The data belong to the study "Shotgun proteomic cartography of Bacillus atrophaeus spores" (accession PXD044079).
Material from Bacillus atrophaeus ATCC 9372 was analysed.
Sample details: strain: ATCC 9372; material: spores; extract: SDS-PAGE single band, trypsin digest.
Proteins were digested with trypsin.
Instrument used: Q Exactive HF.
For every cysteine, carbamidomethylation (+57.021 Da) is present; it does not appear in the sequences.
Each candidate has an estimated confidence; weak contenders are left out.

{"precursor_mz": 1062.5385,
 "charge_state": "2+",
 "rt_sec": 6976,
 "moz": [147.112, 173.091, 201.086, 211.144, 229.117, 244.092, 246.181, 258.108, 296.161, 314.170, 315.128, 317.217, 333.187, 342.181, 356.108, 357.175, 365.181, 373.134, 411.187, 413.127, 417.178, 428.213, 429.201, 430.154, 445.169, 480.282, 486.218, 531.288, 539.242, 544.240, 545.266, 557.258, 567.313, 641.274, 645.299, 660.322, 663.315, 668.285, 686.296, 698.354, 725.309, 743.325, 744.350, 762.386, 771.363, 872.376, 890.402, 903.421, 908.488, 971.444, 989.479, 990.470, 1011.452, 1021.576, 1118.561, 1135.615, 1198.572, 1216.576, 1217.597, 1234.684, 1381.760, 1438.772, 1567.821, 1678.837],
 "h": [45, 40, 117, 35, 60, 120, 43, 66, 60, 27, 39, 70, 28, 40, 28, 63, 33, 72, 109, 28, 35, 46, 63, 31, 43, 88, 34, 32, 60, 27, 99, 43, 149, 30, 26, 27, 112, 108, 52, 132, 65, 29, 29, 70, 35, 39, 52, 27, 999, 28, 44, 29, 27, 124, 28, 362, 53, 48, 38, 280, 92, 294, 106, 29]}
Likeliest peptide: EALDQEGFVNIPIMSYAVK - firm, 99%
PTMs: none
Elemental formula: C96H150N22O30S
Calculated monoisotopic mass: 2123.0609 Da
Error: +0.7 ppm
Matched intensity: 85%
Bond coverage: 16 of 18
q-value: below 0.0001
From protein: Delta-aminolevulinic acid dehydratase (BATR1942_11835, A0ABN3ZBG2)
Protein positions: 177-195
Organism: Bacillus atrophaeus
Precursor neutral mass: 2123.062 Da
Fragment annotation: 147.112 (y1), 173.091 (a2), 201.086 (b2), 211.144 (internal-IP), 229.117 (internal-LD), 244.092 (internal-DQ), 246.181 (y2), 258.108 (internal-QE), 296.161 (b3-H2O), 314.170 (b3), 315.128 (internal-QEG), 317.217 (y3), 342.181 (internal-PIM), 357.175 (internal-LDQ), 373.134 (internal-DQE), 411.187 (b4-H2O), 428.213 (internal-ALDQ), 429.201 (b4), 430.154 (internal-DQEG), 480.282 (y4), 486.218 (internal-LDQE), 539.242 (b5-H2O), 557.258 (b5), 567.313 (y5), 663.315 (internal-PIMSYA), 668.285 (b6-H2O), 686.296 (b6), 698.354 (y6), 725.309 (b7-H2O), 743.325 (b7), 872.376 (b8-H2O), 908.488 (y8), 971.444 (b9-H2O), 1021.576 (y9), 1135.615 (y10), 1198.572 (b11-H2O), 1216.576 (b11), 1234.684 (y11), 1381.760 (y12), 1438.772 (y13), 1567.821 (y14), 1678.837 (y15-NH3)